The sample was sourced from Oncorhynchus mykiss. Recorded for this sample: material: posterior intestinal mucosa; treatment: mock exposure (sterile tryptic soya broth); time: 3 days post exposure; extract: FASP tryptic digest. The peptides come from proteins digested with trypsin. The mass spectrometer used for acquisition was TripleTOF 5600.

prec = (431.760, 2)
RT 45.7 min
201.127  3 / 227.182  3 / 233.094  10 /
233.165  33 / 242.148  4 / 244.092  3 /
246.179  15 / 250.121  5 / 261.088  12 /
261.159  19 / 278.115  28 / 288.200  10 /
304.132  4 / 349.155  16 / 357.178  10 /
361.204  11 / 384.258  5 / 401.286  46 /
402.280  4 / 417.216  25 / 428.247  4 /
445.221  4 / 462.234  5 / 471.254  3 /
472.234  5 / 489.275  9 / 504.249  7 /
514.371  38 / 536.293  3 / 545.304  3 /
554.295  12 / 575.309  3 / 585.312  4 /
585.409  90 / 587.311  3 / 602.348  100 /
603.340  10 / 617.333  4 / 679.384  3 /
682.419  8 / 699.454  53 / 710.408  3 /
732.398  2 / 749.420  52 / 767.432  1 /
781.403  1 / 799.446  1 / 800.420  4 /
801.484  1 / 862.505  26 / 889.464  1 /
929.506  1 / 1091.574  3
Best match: YNAILIR
Estimated confidence: confident
Elemental formula: C40H67N11O10
Monoisotopic mass: 861.5072 Da
Explained intensity: 43%
Bond coverage: 5 of 6
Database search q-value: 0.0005
Measured neutral mass: 861.505 Da
Annotated peaks:
* 250.121 = a2
* 261.088 = b2-NH3
* 278.115 = b2
* 288.200 = y2
* 349.155 = b3
* 384.258 = y3-NH3
* 401.286 = y3
* 462.234 = b4
* 514.371 = y4
* 575.309 = b5
* 585.409 = y5
* 682.419 = y6-NH3
* 699.454 = y6